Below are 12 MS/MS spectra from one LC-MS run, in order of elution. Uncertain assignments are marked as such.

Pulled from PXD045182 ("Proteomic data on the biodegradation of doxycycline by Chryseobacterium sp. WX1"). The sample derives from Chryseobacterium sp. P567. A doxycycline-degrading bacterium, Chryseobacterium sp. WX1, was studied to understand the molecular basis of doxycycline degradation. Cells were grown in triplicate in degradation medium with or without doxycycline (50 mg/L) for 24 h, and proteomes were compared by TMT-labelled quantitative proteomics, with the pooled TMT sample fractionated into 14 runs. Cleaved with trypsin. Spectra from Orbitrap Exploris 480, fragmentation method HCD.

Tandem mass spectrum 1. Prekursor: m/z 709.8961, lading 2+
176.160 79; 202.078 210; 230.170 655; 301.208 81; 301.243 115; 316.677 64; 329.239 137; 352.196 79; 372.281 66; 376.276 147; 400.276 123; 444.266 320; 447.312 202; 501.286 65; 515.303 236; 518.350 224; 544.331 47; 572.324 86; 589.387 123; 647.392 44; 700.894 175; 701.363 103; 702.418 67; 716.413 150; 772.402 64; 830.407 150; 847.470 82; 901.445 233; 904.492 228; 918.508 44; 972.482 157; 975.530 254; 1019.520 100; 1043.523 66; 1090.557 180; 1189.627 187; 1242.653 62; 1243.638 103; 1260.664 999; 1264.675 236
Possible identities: {"[TMT6plex]-VDGAEEAAK[TMT6plex]A": "near certain"}
Molecular formula: C55[13C]8H105N13[15N]2O21 | Precursor mass error: -3.0 ppm | Backbone bonds with an ion: 8 of 9 | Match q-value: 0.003
Peak annotations: 230.170 = whole tag | 301.243 = a1 | 329.239 = b1 | 444.266 = b2 | 447.312 = y2 | 501.286 = b3 | 518.350 = y3 | 544.331 = a4 | 572.324 = b4 | 589.387 = y4 | 700.894 = precursor-H2O^2 | 701.363 = b5 | 830.407 = b6 | 847.470 = y6 | 901.445 = b7 | 918.508 = y7 | 972.482 = b8 | 975.530 = y8 | 1090.557 = y9

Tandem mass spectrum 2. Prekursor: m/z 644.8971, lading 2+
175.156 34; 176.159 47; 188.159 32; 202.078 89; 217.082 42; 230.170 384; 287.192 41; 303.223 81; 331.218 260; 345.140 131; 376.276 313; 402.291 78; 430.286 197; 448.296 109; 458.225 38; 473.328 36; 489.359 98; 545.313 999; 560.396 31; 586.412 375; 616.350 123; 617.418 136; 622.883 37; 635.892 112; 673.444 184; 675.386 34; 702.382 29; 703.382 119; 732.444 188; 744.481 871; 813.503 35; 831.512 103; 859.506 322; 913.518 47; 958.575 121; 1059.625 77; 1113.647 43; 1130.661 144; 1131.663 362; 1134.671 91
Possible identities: {"[TMT6plex]-TVN[Deamidated]ASPLK[TMT6plex]": "near certain"}
Molecular formula: C52[13C]8H103N11[15N]2O17 | Precursor mass error: -0.6 ppm | Backbone bonds with an ion: 7 of 7 | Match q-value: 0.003
Peak annotations: 230.170 = whole tag | 303.223 = a1 | 331.218 = b1 | 376.276 = y1 | 402.291 = a2 | 430.286 = b2 | 489.359 = y2 | 545.313 = b3 | 586.412 = y3 | 616.350 = b4 | 635.892 = precursor-H2O^2 | 673.444 = y4 | 675.386 = a5 | 703.382 = b5 | 744.481 = y5 | 859.506 = y6 | 913.518 = b7 | 958.575 = y7

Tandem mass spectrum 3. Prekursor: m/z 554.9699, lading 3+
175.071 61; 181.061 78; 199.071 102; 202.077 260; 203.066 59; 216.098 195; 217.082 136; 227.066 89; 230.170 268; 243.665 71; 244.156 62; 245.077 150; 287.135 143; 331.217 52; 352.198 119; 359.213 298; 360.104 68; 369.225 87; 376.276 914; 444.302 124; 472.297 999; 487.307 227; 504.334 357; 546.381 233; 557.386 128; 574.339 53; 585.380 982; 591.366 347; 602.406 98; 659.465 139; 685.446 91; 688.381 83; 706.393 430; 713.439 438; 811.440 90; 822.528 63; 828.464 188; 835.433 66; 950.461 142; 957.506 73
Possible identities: {"[TMT6plex]-ELLQN[Deamidated]EDSQK[TMT6plex]": "near certain"}
Molecular formula: C65[13C]8H121N15[15N]2O26 | Precursor mass error: +0.1 ppm | Backbone bonds with an ion: 9 of 9 | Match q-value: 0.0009
Peak annotations: 175.071 = int. DS-CO | 203.066 = int. DS | 216.098 = int. SQ | 217.082 = int. N[Deamidated]E-CO | 227.066 = int. N[Deamidated]E-H2O | 230.170 = whole tag | 244.156 = y2-NH3^2 | 245.077 = int. N[Deamidated]E | 331.217 = a1 | 359.213 = b1 | 360.104 = int. N[Deamidated]ED | 376.276 = y1 | 444.302 = a2 | 472.297 = b2 | 487.307 = y2-NH3 | 504.334 = y2 | 557.386 = a3 | 574.339 = y3-NH3 | 585.380 = b3 | 591.366 = y3 | 685.446 = a4 | 688.381 = y4-H2O | 706.393 = y4 | 713.439 = b4 | 811.440 = b5-NH3 | 828.464 = b5 | 835.433 = y5 | 950.461 = y6 | 957.506 = b6

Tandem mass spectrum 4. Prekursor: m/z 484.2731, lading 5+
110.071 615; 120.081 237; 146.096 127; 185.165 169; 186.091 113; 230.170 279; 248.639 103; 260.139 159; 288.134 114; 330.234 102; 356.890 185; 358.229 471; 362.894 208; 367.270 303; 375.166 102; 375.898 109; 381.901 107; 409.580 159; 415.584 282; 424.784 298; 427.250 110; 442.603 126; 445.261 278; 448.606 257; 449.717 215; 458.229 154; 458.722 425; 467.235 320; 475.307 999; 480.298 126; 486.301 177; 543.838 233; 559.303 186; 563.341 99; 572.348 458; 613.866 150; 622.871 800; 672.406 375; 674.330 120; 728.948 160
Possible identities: {"[TMT6plex]-QSNDGT[Dehydrated]FLVTGHTDK[TMT6plex]K[TMT6plex]": "very likely"}
Molecular formula: C98[13C]12H176N25[15N]3O32 | Precursor mass error: -1.2 ppm | Backbone bonds with an ion: 12 of 15 | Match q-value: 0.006
Peak annotations: 110.071 = imm. H | 120.081 = imm. F | 230.170 = whole tag | 288.134 = int. GT[Dehydrated]F | 330.234 = a1 | 358.229 = b1 | 362.894 = y5^3 | 367.270 = y2^2 | 381.901 = y6^3 | 415.584 = y7^3 | 424.784 = y3^2 | 427.250 = b2-H2O | 445.261 = b2 | 448.606 = y8^3 | 475.307 = y4^2 | 486.301 = y9^3 | 543.838 = y5^2 | 559.303 = b3 | 563.341 = y6-H2O^2 | 572.348 = y6^2 | 613.866 = y7-H2O^2 | 622.871 = y7^2 | 672.406 = y8^2 | 674.330 = b4 | 728.948 = y9^2

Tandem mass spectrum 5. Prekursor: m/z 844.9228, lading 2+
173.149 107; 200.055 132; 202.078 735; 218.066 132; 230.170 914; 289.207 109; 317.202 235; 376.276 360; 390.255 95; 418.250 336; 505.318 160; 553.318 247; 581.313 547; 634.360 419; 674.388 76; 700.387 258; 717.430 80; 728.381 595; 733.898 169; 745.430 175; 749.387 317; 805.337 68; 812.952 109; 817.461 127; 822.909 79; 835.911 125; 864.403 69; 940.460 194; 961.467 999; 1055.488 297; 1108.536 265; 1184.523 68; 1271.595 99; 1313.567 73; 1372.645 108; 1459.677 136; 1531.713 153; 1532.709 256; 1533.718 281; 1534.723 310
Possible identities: {"[TMT6plex]-STYFPDDEEK[TMT6plex]": "near certain"}
Molecular formula: C70[13C]8H115N13[15N]2O26 | Precursor mass error: -2.1 ppm | Backbone bonds with an ion: 8 of 9 | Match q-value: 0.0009
Peak annotations: 230.170 = whole tag | 289.207 = a1 | 317.202 = b1 | 376.276 = y1 | 390.255 = a2 | 418.250 = b2 | 505.318 = y2 | 553.318 = a3 | 581.313 = b3 | 634.360 = y3 | 700.387 = a4 | 728.381 = b4 | 749.387 = y4 | 835.911 = precursor-H2O^2 | 940.460 = b6 | 961.467 = y6 | 1055.488 = b7 | 1108.536 = y7 | 1184.523 = b8 | 1271.595 = y8 | 1313.567 = b9 | 1372.645 = y9

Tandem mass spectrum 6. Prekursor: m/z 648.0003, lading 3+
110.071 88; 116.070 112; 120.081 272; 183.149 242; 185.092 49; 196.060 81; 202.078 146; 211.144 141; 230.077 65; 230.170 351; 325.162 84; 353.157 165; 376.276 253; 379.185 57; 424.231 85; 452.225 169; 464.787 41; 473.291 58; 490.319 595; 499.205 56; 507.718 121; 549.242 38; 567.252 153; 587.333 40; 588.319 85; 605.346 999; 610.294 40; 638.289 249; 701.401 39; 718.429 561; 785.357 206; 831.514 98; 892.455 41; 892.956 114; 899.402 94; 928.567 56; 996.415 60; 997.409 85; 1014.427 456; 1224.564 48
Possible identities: {"ASGHVDAFNDPLIDNK[TMT6plex]": "near certain"}
Molecular formula: C82[13C]4H133N22[15N]O28 | Precursor mass error: -0.2 ppm | Backbone bonds with an ion: 13 of 15 | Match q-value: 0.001
Peak annotations: 110.071 = imm. H | 120.081 = imm. F | 183.149 = int. PL-CO | 211.144 = int. PL | 230.077 = int. ND | 230.170 = whole tag | 325.162 = a4 | 353.157 = b4 | 376.276 = y1 | 424.231 = a5 | 452.225 = b5 | 464.787 = y6^2 | 473.291 = y2-NH3 | 490.319 = y2 | 499.205 = b10-NH3^2 | 507.718 = b10^2 | 549.242 = b6-H2O | 567.252 = b6 | 587.333 = y3-H2O | 588.319 = y3-NH3 | 605.346 = y3 | 610.294 = a7 | 638.289 = b7 | 701.401 = y4-NH3 | 718.429 = y4 | 785.357 = b8 | 831.514 = y5 | 892.455 = y14^2 | 899.402 = b9 | 928.567 = y6 | 996.415 = b10-H2O | 997.409 = b10-NH3 | 1014.427 = b10 | 1224.564 = b12

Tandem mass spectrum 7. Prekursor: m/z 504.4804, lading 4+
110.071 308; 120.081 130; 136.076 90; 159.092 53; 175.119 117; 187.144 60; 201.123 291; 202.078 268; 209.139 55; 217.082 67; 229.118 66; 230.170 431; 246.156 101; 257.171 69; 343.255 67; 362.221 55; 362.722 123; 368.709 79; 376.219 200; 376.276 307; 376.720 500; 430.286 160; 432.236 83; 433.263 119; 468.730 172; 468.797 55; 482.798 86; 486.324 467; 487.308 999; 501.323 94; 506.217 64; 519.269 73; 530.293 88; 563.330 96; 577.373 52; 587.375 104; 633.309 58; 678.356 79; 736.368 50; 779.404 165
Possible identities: {"[TMT6plex]-LSANDQDELENSWAR plus a calcium ion in place of two protons (+37.947 Da), site not determined": "toss-up"}
Peak annotations: 159.092 = imm. W | 175.119 = y1 | 230.170 = whole tag | 246.156 = y2 | 343.255 = b1 | 430.286 = b2 | 432.236 = y3 | 501.323 = b3 | 519.269 = y4 | 633.309 = y5

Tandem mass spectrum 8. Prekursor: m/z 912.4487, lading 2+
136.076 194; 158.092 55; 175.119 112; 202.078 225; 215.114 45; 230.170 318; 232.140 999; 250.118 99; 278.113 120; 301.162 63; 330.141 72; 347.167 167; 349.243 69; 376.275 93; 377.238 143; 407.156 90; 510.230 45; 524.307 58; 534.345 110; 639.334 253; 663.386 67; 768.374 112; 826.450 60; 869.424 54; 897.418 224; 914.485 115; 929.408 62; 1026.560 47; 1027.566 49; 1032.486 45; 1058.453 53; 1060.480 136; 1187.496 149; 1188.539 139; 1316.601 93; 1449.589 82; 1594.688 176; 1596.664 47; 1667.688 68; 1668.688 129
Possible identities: {"NYELDYISYEGTK[TMT6plex]": "very likely"}
Molecular formula: C80[13C]4H123N16[15N]O28 | Precursor mass error: +0.0 ppm | Backbone bonds with an ion: 7 of 12 | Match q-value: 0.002
Peak annotations: 136.076 = imm. Y | 230.170 = whole tag | 250.118 = a2 | 278.113 = b2 | 376.275 = y1 | 407.156 = b3 | 534.345 = y3 | 663.386 = y4 | 826.450 = y5 | 1026.560 = y7 | 1027.566 = y7 iso1

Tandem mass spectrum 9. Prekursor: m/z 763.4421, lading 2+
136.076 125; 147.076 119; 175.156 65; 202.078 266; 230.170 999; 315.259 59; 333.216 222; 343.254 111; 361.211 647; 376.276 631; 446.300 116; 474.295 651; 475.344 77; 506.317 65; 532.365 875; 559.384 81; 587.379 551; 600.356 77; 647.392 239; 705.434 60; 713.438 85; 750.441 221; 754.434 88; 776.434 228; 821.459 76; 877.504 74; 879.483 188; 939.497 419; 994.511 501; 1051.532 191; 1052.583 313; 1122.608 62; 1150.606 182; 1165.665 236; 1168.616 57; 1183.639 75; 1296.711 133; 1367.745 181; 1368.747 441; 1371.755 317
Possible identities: {"[TMT6plex]-IYLSDTLDK[TMT6plex]": "long shot"}
Peak annotations: 136.076 = imm. Y | 230.170 = whole tag | 315.259 = a1 | 343.254 = b1 | 376.276 = y1 | 506.317 = b2 | 705.434 = y4 | 754.434 = precursor-H2O^2 | 821.459 = b5 | 1183.639 = y8

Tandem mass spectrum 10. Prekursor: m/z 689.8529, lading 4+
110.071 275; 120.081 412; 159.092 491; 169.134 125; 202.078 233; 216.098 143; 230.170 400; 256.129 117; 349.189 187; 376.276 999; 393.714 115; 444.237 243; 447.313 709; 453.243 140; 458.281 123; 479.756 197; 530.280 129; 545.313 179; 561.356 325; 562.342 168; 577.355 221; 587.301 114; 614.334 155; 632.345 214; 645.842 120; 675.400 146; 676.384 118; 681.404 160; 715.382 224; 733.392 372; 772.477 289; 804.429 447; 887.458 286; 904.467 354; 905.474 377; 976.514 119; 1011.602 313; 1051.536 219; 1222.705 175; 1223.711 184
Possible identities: {"[TMT6plex]-EVSSTATATNVQTWFGGNNN[Deamidated]AK[TMT6plex]": "toss-up", "[TMT6plex]-EVSSTATATNVQTWFGGN[Deamidated]NNAK[TMT6plex]": "long shot", "[TMT6plex]-EVSSTATATNVQTWFGGNN[Deamidated]NAK[TMT6plex]": "long shot"}
Too few site-determining ions to place the modification firmly.
Peak annotations, assuming the first: 120.081 = imm. F | 159.092 = imm. W | 216.098 = int. TN | 230.170 = whole tag | 376.276 = y1 | 447.313 = y2 | 458.281 = b2 | 545.313 = b3 | 562.342 = y3 | 614.334 = b4-H2O | 632.345 = b4 | 676.384 = y4 | 715.382 = b5-H2O | 733.392 = b5 | 804.429 = b6 | 904.467 = y7 | 905.474 = b7 | 976.514 = b8 | 1051.536 = y8

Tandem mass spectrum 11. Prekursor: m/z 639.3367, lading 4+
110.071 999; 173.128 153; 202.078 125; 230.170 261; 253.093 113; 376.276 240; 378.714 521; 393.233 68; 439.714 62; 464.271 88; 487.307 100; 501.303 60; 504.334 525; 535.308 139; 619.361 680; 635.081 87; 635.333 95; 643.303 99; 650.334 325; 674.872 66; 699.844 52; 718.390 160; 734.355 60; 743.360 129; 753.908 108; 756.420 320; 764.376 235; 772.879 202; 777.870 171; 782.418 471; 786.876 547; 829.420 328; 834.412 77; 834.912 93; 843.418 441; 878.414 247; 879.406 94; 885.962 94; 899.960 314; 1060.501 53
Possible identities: unassigned

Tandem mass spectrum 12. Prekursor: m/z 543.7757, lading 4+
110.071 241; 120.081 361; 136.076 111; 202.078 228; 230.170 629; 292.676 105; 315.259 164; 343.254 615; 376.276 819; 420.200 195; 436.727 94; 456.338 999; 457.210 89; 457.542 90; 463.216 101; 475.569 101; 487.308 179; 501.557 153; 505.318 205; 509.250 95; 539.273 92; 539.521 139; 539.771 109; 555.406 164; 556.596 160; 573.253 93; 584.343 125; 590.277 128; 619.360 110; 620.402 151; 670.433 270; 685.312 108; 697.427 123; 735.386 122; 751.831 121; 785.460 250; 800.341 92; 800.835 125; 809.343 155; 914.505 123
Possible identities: {"[TMT6plex]-ILVDDELVMEENEK[TMT6plex], carrying a calcium ion in place of two protons (+37.947 Da) at an undetermined site": "very likely"}
Peak annotations: 230.170 = whole tag | 315.259 = a1 | 343.254 = b1 | 376.276 = y1 | 456.338 = b2 | 487.308 = y2-H2O | 505.318 = y2 | 539.273 = precursor-H2O^4 | 539.521 = precursor-NH3^4 | 539.771 = precursor-NH3^4 iso1 | 555.406 = b3 | 573.253 = y7^2 | 619.360 = y3 | 670.433 = b4 | 685.312 = y9-H2O^2 | 751.831 = y10^2 | 785.460 = b5 | 800.341 = y11-H2O^2 | 800.835 = y11-NH3^2 | 809.343 = y11^2 | 914.505 = b6